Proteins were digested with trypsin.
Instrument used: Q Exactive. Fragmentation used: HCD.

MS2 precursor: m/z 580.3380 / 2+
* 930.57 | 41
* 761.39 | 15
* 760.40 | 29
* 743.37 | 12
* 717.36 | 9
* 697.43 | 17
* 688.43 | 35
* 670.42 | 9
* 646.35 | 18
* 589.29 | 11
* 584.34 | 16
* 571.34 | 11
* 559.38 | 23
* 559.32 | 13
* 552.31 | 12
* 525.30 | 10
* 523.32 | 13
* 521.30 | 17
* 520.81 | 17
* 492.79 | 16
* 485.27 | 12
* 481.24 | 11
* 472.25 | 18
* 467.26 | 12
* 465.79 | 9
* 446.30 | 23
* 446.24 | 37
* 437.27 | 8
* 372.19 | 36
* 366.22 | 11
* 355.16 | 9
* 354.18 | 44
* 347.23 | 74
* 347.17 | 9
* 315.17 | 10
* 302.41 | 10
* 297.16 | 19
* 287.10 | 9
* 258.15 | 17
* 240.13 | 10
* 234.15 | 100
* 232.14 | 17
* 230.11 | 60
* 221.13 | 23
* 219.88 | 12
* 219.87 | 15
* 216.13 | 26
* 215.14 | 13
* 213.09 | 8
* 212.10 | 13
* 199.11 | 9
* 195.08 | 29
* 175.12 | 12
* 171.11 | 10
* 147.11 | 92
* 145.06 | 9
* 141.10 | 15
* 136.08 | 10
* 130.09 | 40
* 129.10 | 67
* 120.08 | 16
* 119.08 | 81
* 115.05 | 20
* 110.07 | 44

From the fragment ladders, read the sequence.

From precursor m/z 580.3380 and charge 2+, the neutral mass comes to 1158.661 Da.

y series, read from the C-terminus, starting from water plus a proton (19.018):
y1 147.11: +128.09 = K
y2 234.15: +87.04 = S
y3 347.23: +113.08 = L/I
y4 446.30: +99.07 = V
y5 559.38: +113.08 = L/I
y6 688.43: +129.05 = E
y 930.57: +242.14 = possibly E + L/I, or K + N (order not shown)
What remains between the final y ion and the whole peptide (MH+)? 229.10 = possibly Q + T (order not shown)

b ions read from the N-terminal end; the starting point is a proton (1.007):
b2 230.11: +229.10 = possibly Q + T (order not shown)
b 472.25: +242.14 = possibly E + L/I, or K + N (order not shown)

Result: (229.10 Da)(242.14 Da)ELVLSK, incomplete where a mass is shown. Each L may be isoleucine.

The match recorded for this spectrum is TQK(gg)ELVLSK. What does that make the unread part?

The gap of 229.10 is TQ, calculated 229.106.
The gap of 242.14 is K(gg), calculated 242.138.
The peptide's calculated mass is 1158.661 Da.

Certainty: secure
Identified fragments:
129.10: y1-H2O
130.09: y1-NH3
147.11: y1
212.10: b2-H2O
213.09: b2-NH3
215.14: y4-NH3 2+
216.13: y2-H2O
230.11: b2
234.15: y2
347.23: y3
354.18: int. K(gg)E-H2O
372.19: int. K(gg)E
446.30: y4
465.79: y7 2+
467.26: int. K(gg)EL-H2O
472.25: b3
485.27: int. K(gg)EL
520.81: y8-H2O 2+
521.30: y8-NH3 2+
559.38: y5
571.34: precursor-H2O 2+
584.34: int. K(gg)ELV
670.42: y6-H2O
688.43: y6
930.57: y7